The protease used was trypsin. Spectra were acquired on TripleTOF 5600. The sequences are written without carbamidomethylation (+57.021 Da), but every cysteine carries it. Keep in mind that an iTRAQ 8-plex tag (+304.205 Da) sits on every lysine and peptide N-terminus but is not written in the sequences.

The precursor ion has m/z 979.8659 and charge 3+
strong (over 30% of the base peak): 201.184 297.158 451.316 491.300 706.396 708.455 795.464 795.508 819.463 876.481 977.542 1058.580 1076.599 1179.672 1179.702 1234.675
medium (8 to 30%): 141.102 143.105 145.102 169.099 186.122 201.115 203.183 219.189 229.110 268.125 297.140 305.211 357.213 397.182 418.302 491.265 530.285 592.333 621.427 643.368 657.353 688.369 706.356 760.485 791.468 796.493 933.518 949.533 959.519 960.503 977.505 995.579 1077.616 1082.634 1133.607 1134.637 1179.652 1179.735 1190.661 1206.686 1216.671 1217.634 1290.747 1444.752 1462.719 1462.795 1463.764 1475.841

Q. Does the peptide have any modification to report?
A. No modification to report.

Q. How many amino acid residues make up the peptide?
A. Peptide length = 23 residues.

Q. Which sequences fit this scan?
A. {"WTNLGTVGTPMPAQPSTVSSGLK": 0.99}

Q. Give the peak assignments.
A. 451.316 = y1 +K | 621.427 = y3 +GL | 708.455 = y4 +S | 1082.634 = y8 | 1179.702 = y9 +P | 1475.841 = y12 +PAQ | 491.300 = b1 +W | 592.333 = b2 +T | 706.396 = b3 +N | 819.463 = b4 +L | 876.481 = b5 +G | 977.542 = b6 +T | 1076.599 = b7 +V | 1133.607 = b8 +G | 1234.675 = b9 +T | 1462.795 = b11 +PM | 688.369 = b3-H2O | 959.519 = b6-H2O | 960.503 = b6-NH3 | 1058.580 = b7-H2O | 1216.671 = b9-H2O | 1217.634 = b9-NH3 | 1444.752 = b11-H2O | 791.468 = a4 | 1206.686 = a9 | 141.102 = PA-CO internal | 169.099 = PA internal | 297.158 = PAQ internal | 305.211 = tag ion

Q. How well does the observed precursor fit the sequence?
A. The calculated m/z comes out at 979.8703, for an error of -4.5 ppm.

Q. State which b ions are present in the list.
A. b1, b2, b3, b4, b5, b6, b7, b8, b9 and b11.

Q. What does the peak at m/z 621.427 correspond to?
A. m/z 621.427 corresponds to y3, i.e. the last 3 residues (GLK), charge 1+.